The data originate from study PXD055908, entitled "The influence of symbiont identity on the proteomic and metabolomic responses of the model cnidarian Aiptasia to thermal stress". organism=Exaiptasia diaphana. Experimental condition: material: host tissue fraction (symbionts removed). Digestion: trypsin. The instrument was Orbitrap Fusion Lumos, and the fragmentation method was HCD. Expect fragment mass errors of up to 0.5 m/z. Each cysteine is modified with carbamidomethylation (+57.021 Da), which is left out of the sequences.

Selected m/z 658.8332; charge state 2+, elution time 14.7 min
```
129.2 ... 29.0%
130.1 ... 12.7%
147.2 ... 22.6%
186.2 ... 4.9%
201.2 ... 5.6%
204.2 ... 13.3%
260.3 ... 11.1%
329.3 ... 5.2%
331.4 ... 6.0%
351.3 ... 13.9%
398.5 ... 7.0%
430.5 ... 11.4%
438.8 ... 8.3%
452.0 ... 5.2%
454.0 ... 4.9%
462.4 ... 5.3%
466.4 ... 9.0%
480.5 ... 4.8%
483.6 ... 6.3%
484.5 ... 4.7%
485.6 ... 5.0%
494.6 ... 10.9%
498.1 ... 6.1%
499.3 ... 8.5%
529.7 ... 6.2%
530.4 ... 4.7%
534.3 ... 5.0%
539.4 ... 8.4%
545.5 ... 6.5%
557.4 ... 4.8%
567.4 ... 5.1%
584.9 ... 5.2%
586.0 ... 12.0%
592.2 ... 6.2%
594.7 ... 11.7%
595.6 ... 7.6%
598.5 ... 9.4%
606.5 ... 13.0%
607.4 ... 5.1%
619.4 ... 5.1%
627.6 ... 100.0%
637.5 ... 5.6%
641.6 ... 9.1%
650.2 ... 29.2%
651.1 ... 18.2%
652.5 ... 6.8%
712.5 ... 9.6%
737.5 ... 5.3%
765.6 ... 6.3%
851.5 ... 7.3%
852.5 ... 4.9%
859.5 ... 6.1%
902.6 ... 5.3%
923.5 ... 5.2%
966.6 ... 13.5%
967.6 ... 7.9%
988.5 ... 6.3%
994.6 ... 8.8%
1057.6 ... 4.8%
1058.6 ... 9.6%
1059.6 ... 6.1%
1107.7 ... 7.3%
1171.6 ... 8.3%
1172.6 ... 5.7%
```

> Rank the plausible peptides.
KAEHNGLTDFGK - 99%

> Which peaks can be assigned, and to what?
m/z 129.2: y1-H2O
m/z 147.2: y1
m/z 186.2: y2-H2O
m/z 204.2: y2
m/z 329.3: b3
m/z 351.3: y3
m/z 466.4: y4 or b4
m/z 567.4: y5
m/z 586.0: b11 2+ or y11-H2O 2+
m/z 619.4: b6-H2O
m/z 637.5: b6
m/z 650.2: parent-H2O 2+
m/z 737.5: y7
m/z 966.6: b9
m/z 967.6: b9 M+1
m/z 988.5: y9
m/z 1171.6: y11-NH3
m/z 1172.6: y11-NH3 M+1

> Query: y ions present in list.
y1, y2, y3, y5, y7 and y9.

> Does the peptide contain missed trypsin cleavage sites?
After K1; 1 in total.

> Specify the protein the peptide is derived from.
Dipeptidase (A0A913X2F6), residues 203 to 214 (shared; other genes: 1).

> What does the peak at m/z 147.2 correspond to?
For m/z 147.2, the assignment is y1: the last residue (K), charge 1+.